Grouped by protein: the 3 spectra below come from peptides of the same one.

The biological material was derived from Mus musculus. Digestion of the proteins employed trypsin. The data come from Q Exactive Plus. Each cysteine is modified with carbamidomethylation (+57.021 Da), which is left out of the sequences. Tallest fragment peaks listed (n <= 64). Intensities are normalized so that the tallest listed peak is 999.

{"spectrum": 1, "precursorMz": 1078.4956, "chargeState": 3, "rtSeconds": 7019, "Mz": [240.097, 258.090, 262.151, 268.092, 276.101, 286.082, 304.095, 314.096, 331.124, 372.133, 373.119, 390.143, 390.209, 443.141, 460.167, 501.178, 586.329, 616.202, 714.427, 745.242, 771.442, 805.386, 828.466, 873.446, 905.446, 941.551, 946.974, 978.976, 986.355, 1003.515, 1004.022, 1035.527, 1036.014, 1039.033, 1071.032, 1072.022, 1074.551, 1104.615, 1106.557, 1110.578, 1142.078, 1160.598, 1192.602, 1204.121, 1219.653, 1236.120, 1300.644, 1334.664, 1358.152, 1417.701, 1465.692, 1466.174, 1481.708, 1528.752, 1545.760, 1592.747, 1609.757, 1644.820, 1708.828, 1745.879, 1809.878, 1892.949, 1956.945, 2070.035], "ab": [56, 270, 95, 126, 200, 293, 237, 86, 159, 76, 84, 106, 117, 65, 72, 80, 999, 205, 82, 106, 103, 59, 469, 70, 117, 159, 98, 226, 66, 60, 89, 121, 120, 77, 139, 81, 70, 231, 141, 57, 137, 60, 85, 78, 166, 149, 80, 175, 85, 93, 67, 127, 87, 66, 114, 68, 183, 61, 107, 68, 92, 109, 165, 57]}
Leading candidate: E[Methyl]CSQDESTAAAIFTVQM[Oxidation]DDYLGGKPVQSR (0.90)
Matched peaks: [(262.15, "y2"), (276.10, "a2"), (286.08, "b2-H2O"), (304.10, "b2"), (331.12, "SQD internal"), (373.12, "b3-H2O"), (390.21, "y3"), (460.17, "SQDE internal"), (501.18, "b4-H2O"), (586.33, "y5"), (616.20, "b5-H2O"), (714.43, "y6"), (745.24, "b6-H2O"), (771.44, "y7"), (805.39, "y14++"), (828.47, "y8"), (873.45, "y16-CH4SO++"), (905.45, "y16++"), (941.55, "y9"), (946.97, "y17-CH4SO++"), (978.98, "y17++"), (1003.52, "y18-CH4SO++"), (1004.02, "y18-CH4SO++ isotope"), (1035.53, "y18++"), (1039.03, "y19-CH4SO++"), (1071.03, "y19++"), (1074.55, "y20-CH4SO++"), (1104.62, "y10"), (1106.56, "y20++"), (1142.08, "y21++"), (1160.60, "y22-CH4SO++"), (1192.60, "y22++"), (1204.12, "y23-CH4SO++"), (1219.65, "y11"), (1236.12, "y23++"), (1300.64, "y24++"), (1334.66, "y12"), (1358.15, "y25++"), (1417.70, "y13-CH4SO"), (1465.69, "y27++"), (1481.71, "y13"), (1545.76, "y14-CH4SO"), (1592.75, "y14-NH3"), (1609.76, "y14"), (1708.83, "y15"), (1745.88, "y16-CH4SO"), (1809.88, "y16"), (1892.95, "y17-CH4SO"), (1956.95, "y17"), (2070.04, "y18")]

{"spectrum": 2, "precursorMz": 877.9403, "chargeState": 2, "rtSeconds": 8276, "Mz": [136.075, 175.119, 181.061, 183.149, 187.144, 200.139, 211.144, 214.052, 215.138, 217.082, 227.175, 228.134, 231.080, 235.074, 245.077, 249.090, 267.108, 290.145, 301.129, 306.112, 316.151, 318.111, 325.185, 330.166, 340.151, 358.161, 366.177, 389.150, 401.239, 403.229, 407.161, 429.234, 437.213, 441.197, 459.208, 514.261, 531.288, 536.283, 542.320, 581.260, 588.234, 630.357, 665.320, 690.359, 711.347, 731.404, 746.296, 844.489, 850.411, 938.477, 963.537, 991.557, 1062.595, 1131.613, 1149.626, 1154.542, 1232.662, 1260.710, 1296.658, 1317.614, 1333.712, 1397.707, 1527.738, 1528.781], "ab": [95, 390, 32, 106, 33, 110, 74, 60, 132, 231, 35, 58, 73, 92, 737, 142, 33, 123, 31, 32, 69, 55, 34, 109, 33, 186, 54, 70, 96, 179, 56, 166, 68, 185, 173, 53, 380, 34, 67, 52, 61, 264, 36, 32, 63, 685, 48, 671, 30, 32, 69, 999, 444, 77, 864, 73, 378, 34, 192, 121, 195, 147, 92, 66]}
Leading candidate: DELTM[Oxidation]SAFLTVQLDR (0.90)
Matched peaks: [(175.12, "y1"), (187.14, "LT-CO internal"), (200.14, "VQ-CO internal"), (215.14, "LT internal"), (217.08, "a2"), (228.13, "VQ internal"), (231.08, "TM[Oxidation]-H2O internal"), (235.07, "M[Oxidation]S internal"), (245.08, "b2"), (249.09, "TM[Oxidation] internal"), (290.15, "y2"), (306.11, "M[Oxidation]SA internal"), (330.17, "a3"), (340.15, "b3-H2O"), (358.16, "b3"), (403.23, "y3"), (407.16, "TM[Oxidation]SA internal"), (441.20, "b4-H2O"), (459.21, "b4"), (514.26, "y4-NH3"), (531.29, "y4"), (588.23, "b5-H2O"), (630.36, "y5"), (690.36, "y12-H2O++"), (731.40, "y6"), (746.30, "b7-H2O"), (844.49, "y7"), (991.56, "y8"), (1062.60, "y9"), (1131.61, "y10-H2O"), (1149.63, "y10"), (1232.66, "y11-CH4SO"), (1296.66, "y11"), (1333.71, "y12-CH4SO"), (1397.71, "y12")]

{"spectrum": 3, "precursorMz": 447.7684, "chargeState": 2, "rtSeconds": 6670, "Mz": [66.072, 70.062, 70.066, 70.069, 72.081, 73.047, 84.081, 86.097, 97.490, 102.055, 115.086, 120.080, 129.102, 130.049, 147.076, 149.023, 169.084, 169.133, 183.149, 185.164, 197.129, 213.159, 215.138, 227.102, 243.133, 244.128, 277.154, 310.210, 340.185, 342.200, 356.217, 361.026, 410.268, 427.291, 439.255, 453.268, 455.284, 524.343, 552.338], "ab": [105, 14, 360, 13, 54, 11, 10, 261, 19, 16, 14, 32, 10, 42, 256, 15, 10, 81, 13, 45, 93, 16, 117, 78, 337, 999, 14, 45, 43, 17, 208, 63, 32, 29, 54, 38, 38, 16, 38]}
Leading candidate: LELVPVPQ (0.99)
Matched peaks: [(70.07, "imm(P)"), (72.08, "imm(V)"), (86.10, "imm(L/I)"), (102.06, "imm(E)"), (130.05, "y1-NH3"), (147.08, "y1"), (169.13, "VP-CO internal"), (185.16, "LV-CO internal"), (197.13, "VP internal"), (213.16, "LV internal"), (215.14, "a2"), (227.10, "y2-NH3"), (243.13, "b2"), (244.13, "y2"), (310.21, "LVP internal"), (342.20, "ELV internal"), (356.22, "b3"), (427.29, "a4"), (439.26, "prec-NH3++"), (455.28, "b4"), (524.34, "a5"), (552.34, "b5")]

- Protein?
  Scinderin (Scin, Q60604).

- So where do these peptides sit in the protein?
  LELVPVPQ (27-34), ECSQDESTAAAIFTVQMDDYLGGKPVQSR (69-97), DELTMSAFLTVQLDR (448-462).

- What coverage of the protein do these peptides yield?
  52 out of 715 residues (7%).